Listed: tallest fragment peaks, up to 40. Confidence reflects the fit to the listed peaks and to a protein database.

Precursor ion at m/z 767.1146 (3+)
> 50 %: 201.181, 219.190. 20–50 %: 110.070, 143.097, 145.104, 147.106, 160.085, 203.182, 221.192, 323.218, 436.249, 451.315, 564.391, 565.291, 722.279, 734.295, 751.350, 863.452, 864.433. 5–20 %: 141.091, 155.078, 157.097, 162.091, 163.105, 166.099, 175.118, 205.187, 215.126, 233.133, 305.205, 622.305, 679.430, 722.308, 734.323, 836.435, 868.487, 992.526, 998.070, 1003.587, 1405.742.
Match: [+304.2054]-MEGELK[+304.2054]GPGIDIK[+304.2054] 99%
Elemental formula: C81[13C]21H175N24[15N]3O29S
Precursor error: -7.2 ppm
Explained intensity: 27%
Backbone bonds with an ion: 9 of 12
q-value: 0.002
From protein: AHNAK nucleoprotein (Ahnak, E9Q616)
Location: 4188-4200
Fragment matches:
451.32: y1
564.39: y2
679.43: y3
1003.59: y7
436.25: b1
565.29: b2
622.31: b3
751.35: b4
864.43: b5
868.49: b11(2+)
836.44: a5

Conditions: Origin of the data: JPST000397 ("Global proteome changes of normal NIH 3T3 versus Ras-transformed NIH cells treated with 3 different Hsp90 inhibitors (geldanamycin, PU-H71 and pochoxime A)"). Sample species: Mus musculus. Experimental condition: material: cultured fibroblast cells; time: 24 h treatment; medium: DMEM with 10% fetal bovine serum; mixed in run: normal NIH-3T3 and Ras-transformed NIH-3T3 cells treated with vehicle (DMSO), geldanamycin, PU-H71 or pochoxime A. Digestion protease: trypsin. The mass spectrometer was TripleTOF 5600.